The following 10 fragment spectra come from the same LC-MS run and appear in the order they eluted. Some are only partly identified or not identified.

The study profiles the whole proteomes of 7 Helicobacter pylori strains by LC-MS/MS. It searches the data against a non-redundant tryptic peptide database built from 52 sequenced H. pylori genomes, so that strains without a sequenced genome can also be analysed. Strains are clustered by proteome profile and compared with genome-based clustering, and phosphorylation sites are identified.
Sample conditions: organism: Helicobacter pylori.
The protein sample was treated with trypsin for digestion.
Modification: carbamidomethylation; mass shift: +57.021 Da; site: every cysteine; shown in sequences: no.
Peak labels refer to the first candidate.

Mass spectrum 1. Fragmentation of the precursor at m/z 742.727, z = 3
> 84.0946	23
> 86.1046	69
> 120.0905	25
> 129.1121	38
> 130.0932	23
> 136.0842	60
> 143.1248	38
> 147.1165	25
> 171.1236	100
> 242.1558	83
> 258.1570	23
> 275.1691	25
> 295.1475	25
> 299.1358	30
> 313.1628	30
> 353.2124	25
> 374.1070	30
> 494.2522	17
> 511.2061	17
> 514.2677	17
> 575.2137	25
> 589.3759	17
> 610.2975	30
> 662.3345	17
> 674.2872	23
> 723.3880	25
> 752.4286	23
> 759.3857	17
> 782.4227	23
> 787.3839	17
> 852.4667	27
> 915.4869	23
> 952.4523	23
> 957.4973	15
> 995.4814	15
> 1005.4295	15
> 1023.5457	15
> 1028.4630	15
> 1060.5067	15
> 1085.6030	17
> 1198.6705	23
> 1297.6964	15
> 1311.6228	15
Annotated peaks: y1-NH3 (130.0932) | a2 (143.1248) | y1 (147.1165) | b3 (242.1558) | y2-H2O (258.1570) | internal PSQDM(+15.99) (575.2137) | y5 (589.3759) | internal PSQDM(+15.99)V (674.2872) | y6 (752.4286) | b8 (782.4227) | y7 (915.4869) | y9 (1085.6030) | y10 (1198.6705) | y11 (1297.6964)
Best candidate: AVAIPSQDM(+15.99)VLGLYYLSLEK (0.90)
Elemental formula: C102H164N22O31S | Backbone bonds with an ion: 9 of 19 | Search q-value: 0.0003 | Precursor neutral mass: 2225.159 Da

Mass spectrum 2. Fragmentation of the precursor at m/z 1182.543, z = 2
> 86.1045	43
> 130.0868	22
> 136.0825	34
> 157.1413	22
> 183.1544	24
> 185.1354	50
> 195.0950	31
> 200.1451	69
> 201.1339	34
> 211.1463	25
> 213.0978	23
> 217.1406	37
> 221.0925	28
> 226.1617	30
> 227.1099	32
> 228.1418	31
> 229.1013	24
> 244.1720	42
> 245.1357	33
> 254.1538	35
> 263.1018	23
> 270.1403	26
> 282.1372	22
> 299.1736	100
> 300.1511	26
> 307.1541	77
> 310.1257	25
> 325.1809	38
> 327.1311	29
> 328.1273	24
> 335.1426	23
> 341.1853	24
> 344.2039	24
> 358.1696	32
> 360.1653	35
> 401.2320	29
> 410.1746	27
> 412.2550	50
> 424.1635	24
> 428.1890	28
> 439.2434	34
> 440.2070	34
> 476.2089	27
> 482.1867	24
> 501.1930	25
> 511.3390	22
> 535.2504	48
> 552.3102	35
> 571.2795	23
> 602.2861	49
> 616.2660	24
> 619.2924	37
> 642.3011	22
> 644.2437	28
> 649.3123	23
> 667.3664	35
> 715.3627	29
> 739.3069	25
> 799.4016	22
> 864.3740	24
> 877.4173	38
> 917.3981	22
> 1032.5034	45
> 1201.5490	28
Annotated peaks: y1-NH3 (130.0868) | b2 (185.1354) | b3-NH3 (282.1372) | b3 (299.1736) | y2 (307.1541) | internal LDE (358.1696) | b4 (412.2550) | b5 (511.3390) | y4 (535.2504) | y7 (877.4173) | y10 (1201.5490)
Best candidate: ALNIVFMGMGEPLNNLDEVCK (0.90)
Elemental formula: C102H166N26O32S3 | Backbone bonds with an ion: 8 of 20 | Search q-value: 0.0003 | Precursor neutral mass: 2363.071 Da

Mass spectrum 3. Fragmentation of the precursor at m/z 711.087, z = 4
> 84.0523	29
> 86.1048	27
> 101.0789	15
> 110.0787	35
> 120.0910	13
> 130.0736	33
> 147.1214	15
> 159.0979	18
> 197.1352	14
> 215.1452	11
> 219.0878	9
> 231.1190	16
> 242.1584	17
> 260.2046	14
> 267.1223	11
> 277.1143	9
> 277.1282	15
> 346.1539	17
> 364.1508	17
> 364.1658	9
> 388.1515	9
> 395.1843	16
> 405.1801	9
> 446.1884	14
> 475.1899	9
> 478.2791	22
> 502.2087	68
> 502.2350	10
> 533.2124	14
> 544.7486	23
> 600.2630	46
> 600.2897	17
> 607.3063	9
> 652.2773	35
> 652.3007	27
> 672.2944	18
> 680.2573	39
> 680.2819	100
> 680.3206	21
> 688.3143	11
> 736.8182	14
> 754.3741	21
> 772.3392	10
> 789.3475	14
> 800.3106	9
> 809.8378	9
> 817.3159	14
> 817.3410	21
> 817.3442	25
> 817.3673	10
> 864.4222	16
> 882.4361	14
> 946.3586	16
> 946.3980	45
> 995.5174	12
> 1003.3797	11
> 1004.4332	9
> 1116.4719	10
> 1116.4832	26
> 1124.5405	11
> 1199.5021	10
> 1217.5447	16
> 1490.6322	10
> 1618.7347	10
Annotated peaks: y4-NH3²⁺ (231.1190) | y2 (260.2046) | internal FE (277.1143) | internal ESF (364.1508) | internal QFE (405.1801) | b3 (446.1884) | y4 (478.2791) | b8²⁺ (502.2087) | b4 (533.2124) | b10-H2O²⁺ (600.2630) | y5 (607.3063) | a5 (652.2773) | b5 (680.2819) | b12-H2O²⁺ (736.8182) | y6 (754.3741) | a6 (789.3475) | b6-NH3 (800.3106) | b13²⁺ (809.8378) | b6 (817.3410) | y7-H2O (864.4222) | y7 (882.4361) | b7 (946.3980) | y8 (995.5174) | b8 (1003.3797) | b9 (1116.4832) | y9 (1124.5405) | b10-H2O (1199.5021) | b10 (1217.5447) | b12 (1490.6322) | b13 (1618.7347)
Best candidate: RCESFHEGLTWSQVEIQFESMIK (0.99)
Elemental formula: C125H189N33O39S2 | Backbone bonds with an ion: 17 of 22 | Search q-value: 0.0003 | Precursor neutral mass: 2840.319 Da

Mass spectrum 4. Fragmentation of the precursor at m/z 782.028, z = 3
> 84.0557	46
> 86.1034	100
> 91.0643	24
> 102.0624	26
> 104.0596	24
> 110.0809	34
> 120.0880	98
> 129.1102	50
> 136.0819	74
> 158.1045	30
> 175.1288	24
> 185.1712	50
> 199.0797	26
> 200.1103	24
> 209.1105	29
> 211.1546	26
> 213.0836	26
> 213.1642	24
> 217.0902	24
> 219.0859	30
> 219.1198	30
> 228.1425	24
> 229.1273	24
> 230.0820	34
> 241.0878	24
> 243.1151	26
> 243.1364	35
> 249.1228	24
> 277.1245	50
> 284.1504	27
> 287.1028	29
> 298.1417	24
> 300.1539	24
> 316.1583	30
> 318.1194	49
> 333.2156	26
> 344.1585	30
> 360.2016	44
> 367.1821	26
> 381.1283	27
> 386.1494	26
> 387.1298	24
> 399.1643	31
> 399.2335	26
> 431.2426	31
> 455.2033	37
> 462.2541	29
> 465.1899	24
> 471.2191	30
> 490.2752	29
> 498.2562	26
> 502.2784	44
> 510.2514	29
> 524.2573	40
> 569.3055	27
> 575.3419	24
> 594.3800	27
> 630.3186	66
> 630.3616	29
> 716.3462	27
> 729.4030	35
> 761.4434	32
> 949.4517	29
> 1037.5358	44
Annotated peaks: y3-H2O²⁺ (158.1045) | a2 (185.1712) | b2 (213.1642) | y3 (333.2156) | b4 (399.2335) | y4 (462.2541) | y5 (575.3419) | y7 (761.4434) | y9 (1037.5358)
Best candidate: VLADMAMNDM(+15.99)QAFESVLESVK (0.35) / VLADMAM(+15.99)NDMQAFESVLESVK (0.30) / VLADM(+15.99)AMNDMQAFESVLESVK (0.20)
Precursor neutral mass: 2343.062 Da

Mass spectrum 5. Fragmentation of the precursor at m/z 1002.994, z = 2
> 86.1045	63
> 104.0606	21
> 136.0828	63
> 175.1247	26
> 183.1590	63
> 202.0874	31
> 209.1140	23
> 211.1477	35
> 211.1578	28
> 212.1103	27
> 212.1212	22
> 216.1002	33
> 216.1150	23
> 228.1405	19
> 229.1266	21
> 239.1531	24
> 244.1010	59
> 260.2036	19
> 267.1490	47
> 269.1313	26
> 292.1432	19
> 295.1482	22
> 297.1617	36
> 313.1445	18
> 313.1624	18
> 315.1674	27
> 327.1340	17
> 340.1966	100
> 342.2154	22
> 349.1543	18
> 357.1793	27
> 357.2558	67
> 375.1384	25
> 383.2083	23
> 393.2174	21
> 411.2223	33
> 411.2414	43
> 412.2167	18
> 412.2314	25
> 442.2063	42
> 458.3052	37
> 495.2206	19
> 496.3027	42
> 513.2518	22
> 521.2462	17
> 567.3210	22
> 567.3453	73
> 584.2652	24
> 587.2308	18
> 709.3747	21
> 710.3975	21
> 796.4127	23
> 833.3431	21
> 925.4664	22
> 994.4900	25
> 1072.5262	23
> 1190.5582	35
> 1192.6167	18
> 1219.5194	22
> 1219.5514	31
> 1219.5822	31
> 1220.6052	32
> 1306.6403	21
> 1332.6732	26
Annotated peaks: y1 (175.1247) | b2 (229.1266) | y3-NH3 (342.2154) | b4 (357.1793) | y4 (496.3027) | y5 (567.3453) | y7 (796.4127) | y8 (925.4664) | y9 (1072.5262) | b11-H2O (1190.5582) | y10 (1219.5822) | y10 13C (1220.6052) | y11 (1332.6732)
Best candidate: LDAGMLAIFFENDAHALR as its M+1 isotope (0.90)
Elemental formula: C90H138N24O26S | Backbone bonds with an ion: 10 of 17 | Precursor neutral mass: 2003.973 Da (M+1 peak)

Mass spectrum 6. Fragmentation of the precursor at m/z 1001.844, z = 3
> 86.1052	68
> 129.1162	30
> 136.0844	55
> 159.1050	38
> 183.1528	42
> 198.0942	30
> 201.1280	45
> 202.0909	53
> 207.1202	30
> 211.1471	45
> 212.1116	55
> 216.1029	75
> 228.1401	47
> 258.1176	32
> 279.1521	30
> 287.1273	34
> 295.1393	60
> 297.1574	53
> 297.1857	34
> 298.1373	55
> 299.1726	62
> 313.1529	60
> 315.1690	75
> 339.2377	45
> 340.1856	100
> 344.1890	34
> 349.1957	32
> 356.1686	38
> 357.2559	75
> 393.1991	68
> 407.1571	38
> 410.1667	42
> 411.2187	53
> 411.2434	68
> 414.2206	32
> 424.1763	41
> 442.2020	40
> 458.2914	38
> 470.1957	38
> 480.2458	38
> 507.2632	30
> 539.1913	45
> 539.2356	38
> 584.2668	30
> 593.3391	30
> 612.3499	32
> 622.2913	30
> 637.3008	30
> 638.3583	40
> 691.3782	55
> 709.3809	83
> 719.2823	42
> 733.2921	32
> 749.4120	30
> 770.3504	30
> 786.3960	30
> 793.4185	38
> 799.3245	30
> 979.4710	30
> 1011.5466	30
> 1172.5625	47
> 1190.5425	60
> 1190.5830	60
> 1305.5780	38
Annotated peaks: b3-H2O (297.1574) | b3-NH3 (298.1373) | b3 (315.1690) | y3-H2O (339.2377) | y3 (357.2559) | y4 (458.2914) | b6-NH3 (584.2668) | y6 (749.4120) | b8-H2O (793.4185) | y8 (979.4710) | b10 (1011.5466) | y10-H2O (1172.5625) | y10 (1190.5830) | y11 (1305.5780)
Best candidate: NSINTAPLEALNAYLLDPNTEYQTPLK (0.55) / NSINTAPLEALNAYLIDPNTEYQTPLK (0.35)
Precursor neutral mass: 3002.510 Da

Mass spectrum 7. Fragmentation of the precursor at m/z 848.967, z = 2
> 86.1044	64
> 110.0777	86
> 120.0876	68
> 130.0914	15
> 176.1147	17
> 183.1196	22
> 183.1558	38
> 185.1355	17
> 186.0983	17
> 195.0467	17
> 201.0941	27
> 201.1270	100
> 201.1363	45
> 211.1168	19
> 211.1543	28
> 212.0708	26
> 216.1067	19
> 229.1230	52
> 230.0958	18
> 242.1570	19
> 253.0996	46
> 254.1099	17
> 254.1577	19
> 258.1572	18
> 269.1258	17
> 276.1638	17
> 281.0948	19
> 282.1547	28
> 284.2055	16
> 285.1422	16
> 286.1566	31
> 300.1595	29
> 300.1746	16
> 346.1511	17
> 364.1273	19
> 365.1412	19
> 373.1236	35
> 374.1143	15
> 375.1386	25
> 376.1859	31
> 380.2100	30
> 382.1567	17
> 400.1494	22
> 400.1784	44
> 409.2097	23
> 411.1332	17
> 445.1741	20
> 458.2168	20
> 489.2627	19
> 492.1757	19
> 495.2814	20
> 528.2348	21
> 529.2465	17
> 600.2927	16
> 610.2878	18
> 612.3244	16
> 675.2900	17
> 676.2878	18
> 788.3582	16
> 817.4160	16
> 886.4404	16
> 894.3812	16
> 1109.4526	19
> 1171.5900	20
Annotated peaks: y1-NH3 (130.0914) | a2 (201.1270) | b2-H2O (211.1168) | b2 (229.1230) | b3-H2O (282.1547) | b3 (300.1595) | y4 (376.1859) | y8²⁺ (409.2097) | y5 (489.2627) | y6-NH3 (600.2927) | y8 (817.4160)
Best candidate: EVALLAGLIAEQLGGDK (0.90)
Elemental formula: C75H129N19O25 | Backbone bonds with an ion: 5 of 16 | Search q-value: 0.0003 | Precursor neutral mass: 1695.919 Da

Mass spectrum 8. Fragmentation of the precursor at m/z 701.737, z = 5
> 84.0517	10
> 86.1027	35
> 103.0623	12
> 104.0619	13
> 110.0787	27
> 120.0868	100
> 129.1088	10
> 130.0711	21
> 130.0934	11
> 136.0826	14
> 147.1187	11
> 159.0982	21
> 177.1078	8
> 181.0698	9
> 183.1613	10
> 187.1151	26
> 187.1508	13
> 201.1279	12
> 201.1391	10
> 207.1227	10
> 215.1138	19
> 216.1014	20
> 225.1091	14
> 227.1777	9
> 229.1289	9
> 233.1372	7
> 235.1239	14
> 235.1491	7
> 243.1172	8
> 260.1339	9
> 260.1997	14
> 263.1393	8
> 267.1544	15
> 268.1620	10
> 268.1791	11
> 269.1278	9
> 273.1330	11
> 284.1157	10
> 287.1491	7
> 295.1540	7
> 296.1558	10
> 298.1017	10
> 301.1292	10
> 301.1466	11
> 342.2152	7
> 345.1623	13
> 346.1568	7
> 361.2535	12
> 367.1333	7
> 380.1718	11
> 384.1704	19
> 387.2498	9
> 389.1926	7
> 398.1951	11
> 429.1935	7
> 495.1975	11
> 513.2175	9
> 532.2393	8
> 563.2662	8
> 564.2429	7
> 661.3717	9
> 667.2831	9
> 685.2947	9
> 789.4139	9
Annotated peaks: a1 (120.0868) | y1 (147.1187) | y2 (260.1997) | a2 (267.1544) | b2 (295.1540) | y3 (361.2535) | b5-H2O (563.2662) | b5-NH3 (564.2429) | y5 (661.3717) | y6 (789.4139)
Best candidate: FFNTAYVYHPYHWTPIGFMDDIQNWTLK (0.60) / none of these (0.40)
Precursor neutral mass: 3503.649 Da

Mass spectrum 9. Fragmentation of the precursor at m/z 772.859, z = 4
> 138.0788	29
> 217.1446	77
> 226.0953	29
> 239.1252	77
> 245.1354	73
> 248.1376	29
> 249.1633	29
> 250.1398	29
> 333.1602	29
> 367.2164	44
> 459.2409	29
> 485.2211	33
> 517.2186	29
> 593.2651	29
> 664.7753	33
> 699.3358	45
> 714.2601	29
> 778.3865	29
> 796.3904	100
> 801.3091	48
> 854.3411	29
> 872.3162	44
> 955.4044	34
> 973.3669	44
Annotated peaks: y4²⁺ (248.1376) | internal PFGQY (593.2651) | b13²⁺ (664.7753) | y6 (699.3358) | b7 (714.2601) | y7 (796.3904) | b8 (801.3091) | b9-H2O (854.3411) | b9 (872.3162) | b10 (973.3669)
Best candidate: THADSSDSATLQNYIETMLDVPFGQYGK (0.90)
Elemental formula: C134H202N34O48S | Backbone bonds with an ion: 8 of 27 | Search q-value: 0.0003 | Precursor neutral mass: 3087.407 Da

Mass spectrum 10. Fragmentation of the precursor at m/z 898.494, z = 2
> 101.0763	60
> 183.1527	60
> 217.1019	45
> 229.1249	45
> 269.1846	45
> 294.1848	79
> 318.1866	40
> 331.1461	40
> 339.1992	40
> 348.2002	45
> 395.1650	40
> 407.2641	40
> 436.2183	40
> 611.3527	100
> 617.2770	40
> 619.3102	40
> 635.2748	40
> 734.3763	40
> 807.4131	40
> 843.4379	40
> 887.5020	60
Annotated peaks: y2 (294.1848) | internal LGF (318.1866) | internal PLQ (339.1992) | y3 (407.2641) | y5 (611.3527) | y7 (887.5020)
Best candidate: DLPLQASALYLGFLFK (0.90)
Elemental formula: C88H134N18O22 | Backbone bonds with an ion: 4 of 15 | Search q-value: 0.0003 | Precursor neutral mass: 1794.973 Da